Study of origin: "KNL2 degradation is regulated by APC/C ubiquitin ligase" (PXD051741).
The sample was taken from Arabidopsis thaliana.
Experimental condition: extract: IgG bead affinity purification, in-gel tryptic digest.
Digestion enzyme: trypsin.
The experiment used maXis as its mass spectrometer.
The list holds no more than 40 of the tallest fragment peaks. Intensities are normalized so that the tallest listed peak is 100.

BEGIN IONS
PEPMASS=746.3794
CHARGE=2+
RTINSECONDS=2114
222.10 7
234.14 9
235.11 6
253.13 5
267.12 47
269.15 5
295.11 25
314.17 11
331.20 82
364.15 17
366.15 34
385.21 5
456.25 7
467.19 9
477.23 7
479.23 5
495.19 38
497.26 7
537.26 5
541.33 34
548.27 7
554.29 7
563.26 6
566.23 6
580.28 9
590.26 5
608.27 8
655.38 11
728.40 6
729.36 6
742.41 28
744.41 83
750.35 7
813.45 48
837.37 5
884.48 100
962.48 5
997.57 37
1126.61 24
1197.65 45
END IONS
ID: MYAEIAASNPIPSK - secure
Mods: none
Error: +0.2 ppm
Intensity explained: 79%
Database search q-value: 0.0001
Order not fixed by the main ion series: M1-Y2, P10-I11, S13-K14
Ion assignments: 234.14 is y2; 331.20 is y3; 541.33 is y5; 655.38 is y6; 742.41 is y7; 813.45 is y8; 884.48 is y9; 997.57 is y10; 1126.61 is y11; 1197.65 is y12; 295.11 is b2; 366.15 is b3; 495.19 is b4; 608.27 is b5; 750.35 is b7; 837.37 is b8; 314.17 is y3-17; 590.26 is b5-18; 267.12 is a2; 467.19 is a4; 580.28 is a5; 235.11 is YA internal; 364.15 is YAE internal; 385.21 is AEIA internal; 477.23 is YAEI internal